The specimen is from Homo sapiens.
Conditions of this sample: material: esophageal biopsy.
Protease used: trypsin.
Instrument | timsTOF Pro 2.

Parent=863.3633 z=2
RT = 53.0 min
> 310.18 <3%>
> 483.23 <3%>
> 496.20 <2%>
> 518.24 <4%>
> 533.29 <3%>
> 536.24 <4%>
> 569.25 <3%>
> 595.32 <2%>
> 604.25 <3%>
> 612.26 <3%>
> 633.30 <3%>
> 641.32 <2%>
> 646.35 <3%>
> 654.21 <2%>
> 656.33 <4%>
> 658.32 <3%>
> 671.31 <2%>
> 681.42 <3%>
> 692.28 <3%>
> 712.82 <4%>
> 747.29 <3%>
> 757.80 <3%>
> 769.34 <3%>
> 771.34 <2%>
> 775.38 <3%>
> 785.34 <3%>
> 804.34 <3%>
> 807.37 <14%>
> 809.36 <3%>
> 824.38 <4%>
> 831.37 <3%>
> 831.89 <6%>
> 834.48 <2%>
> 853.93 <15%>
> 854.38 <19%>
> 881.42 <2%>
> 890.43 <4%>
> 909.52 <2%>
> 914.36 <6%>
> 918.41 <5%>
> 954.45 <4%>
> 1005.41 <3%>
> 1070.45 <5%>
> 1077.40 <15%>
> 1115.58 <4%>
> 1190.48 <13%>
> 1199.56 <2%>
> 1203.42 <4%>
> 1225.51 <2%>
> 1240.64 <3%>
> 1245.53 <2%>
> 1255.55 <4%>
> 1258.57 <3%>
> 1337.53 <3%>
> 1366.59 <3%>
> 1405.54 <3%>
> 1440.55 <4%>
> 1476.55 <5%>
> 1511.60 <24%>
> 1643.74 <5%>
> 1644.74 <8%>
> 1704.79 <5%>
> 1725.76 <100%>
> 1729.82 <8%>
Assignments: 1511.60 = y13, 1077.40 = y9, 1190.48 = y10, 914.36 = y8, 536.24 = b5, 518.24 = b5-H2O, 747.29 = y13-H2O^2+, 785.34 = y7, 310.18 = y2, 1337.53 = y11, 569.25 = y5, 831.37 = precursor-CH4SO^2+
ID: TLSSM(+15.99)IM(+31.99)EDTSGDYK (0.90)
Theoretical neutral mass: 1724.7121 Da
Precursor error: -0.0 ppm
Observed mass: 1724.712 Da
Stretches of unproven order: T1-L2, D9-T10, S11-D13, Y14-K15